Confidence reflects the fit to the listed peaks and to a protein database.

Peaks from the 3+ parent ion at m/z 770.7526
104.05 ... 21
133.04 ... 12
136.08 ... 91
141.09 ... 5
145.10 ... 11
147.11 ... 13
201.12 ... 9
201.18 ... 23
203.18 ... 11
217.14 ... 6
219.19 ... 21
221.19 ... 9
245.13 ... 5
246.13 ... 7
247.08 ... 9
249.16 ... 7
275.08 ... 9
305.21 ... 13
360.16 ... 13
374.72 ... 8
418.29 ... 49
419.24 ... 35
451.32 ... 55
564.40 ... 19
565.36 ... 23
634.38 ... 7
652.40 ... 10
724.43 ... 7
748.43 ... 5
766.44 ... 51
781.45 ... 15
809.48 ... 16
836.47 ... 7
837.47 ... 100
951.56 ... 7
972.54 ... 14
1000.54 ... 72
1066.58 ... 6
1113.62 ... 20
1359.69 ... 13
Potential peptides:
* (+304.21)-LFSNAYLMDLGGC(+57.02)IK(+304.21) 99%
PTMs: an iTRAQ 8-plex tag on the N-terminus, carbamidomethylation on C13 and an iTRAQ 8-plex tag on K15 | Chemical formula: C90[13C]14H168N24[15N]2O28S2 | Calculated monoisotopic mass: 2309.2373 Da | Precursor error: -0.6 ppm | Bonds covered: 13 of 14 | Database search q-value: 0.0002 | Order taken from the database: L10-G11
Peak identities: 451.32 is y(1), 564.40 is y(2), 724.43 is y(3), 781.45 is y(4), 951.56 is y(6), 1066.58 is y(7), 418.29 is b(1), 565.36 is b(2), 652.40 is b(3), 766.44 is b(4), 837.47 is b(5), 1000.54 is b(6), 1113.62 is b(7), 1359.69 is b(9), 634.38 is b(3)-18, 748.43 is b(4)-18, 809.48 is a(5), 972.54 is a(6), 217.14 is int. LM-28, 245.13 is int. LM, 247.08 is int. MD, 275.08 is int. GGC(+57.02), 360.16 is int. LMD, 104.05 is M immonium, 133.04 is C(cam) immonium, 136.08 is Y immonium, 305.21 is whole tag

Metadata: Sample: Capra hircus. Recorded for this sample: strain: Anhui white goat; material: ovary; itraq mix: prepubertal and pubertal ovaries. Proteins were subjected to digestion with trypsin. Measured on Q Exactive HF.